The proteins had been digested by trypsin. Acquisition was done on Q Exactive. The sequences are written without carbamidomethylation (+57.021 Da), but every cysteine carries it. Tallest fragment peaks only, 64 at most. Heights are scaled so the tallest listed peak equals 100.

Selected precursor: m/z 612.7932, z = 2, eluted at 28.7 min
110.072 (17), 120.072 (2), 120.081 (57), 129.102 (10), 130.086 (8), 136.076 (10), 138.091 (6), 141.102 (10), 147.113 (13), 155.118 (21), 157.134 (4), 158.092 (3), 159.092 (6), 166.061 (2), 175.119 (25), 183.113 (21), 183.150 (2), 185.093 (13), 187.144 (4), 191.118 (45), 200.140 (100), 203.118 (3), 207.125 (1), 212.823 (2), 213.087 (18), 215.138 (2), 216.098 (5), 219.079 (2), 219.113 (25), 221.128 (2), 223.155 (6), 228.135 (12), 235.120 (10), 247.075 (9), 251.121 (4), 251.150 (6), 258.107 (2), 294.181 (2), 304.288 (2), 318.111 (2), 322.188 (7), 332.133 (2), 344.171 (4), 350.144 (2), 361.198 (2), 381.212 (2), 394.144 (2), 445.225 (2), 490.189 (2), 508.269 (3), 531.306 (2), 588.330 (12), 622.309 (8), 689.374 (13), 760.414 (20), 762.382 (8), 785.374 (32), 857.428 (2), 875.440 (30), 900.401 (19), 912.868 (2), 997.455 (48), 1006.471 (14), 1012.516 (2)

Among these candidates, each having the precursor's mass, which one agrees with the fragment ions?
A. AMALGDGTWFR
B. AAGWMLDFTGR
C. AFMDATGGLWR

AFMDATGGLWR, candidate C. How many b and y ions match? 3 for A, 1 for B and 9 for C.

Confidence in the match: 99%
Assigned peaks: imm(F) 120.08, y1-NH3 158.09, imm(W) 159.09, y1 175.12, a2 191.12, TGG internal 216.10, b2 219.11, GGL internal 228.14, MDA internal 318.11, y2-NH3 344.17, y2 361.20, FMD internal 394.14, y4 531.31, y5 588.33, y6 689.37, y7 760.41, y8-H2O 857.43, y8 875.44, y9 1006.47